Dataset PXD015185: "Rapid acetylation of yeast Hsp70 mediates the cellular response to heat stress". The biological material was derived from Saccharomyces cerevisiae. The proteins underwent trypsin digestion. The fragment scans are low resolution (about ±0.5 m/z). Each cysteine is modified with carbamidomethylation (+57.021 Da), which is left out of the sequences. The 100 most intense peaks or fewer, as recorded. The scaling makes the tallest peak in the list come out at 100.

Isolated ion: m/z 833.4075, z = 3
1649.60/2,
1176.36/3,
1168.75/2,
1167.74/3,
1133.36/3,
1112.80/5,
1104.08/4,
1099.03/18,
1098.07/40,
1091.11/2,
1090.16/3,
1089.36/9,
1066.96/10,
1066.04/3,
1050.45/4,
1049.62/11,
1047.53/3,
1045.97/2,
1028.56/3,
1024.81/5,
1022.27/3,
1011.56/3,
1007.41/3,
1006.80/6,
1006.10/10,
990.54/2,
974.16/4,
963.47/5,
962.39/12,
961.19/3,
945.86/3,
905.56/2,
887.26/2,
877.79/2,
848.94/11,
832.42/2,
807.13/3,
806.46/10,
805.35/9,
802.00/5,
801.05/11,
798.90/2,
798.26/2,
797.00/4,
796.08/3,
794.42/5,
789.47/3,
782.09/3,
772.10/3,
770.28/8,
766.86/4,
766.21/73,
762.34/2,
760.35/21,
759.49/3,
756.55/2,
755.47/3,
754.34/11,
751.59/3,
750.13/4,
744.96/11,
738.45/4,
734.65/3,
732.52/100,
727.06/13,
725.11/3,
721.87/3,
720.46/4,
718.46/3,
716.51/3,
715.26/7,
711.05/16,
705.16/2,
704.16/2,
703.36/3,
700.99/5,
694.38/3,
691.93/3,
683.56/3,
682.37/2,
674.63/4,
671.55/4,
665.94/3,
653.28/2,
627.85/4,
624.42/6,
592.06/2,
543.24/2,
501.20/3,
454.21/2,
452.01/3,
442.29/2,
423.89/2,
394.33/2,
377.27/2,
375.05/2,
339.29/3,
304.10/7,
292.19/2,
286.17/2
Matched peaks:
m/z 501.20: y(4)
m/z 805.35: y(13)++
m/z 848.94: y(14)++ +S
m/z 905.56: y(15)++ +L
m/z 962.39: y(16)++ +N
m/z 1006.10: y(17)++ +S
m/z 1049.62: y(18)++ +S
m/z 1098.07: y(19)++ +P
m/z 732.52: y(19)+++
m/z 766.21: y(20)+++ +T
m/z 304.10: b(3) +SDT
m/z 286.17: b(3)-H2O
m/z 1089.36: y(19)-H2O++ or y(19)-NH3++
Best hit: SDTPSSNLSYQAHM[+15.9949]HPVEILQK - 0.99
Formula: C107H168N30O37S | Theoretical neutral mass: 2497.1907 Da | Precursor error: +4.0 ppm | Intensity explained: 44% | Protein's organism: Saccharomyces cerevisiae | Observed mass: 2497.201 Da | Order not shown by the fragments: S1-D2, Y10-E18, I19-K22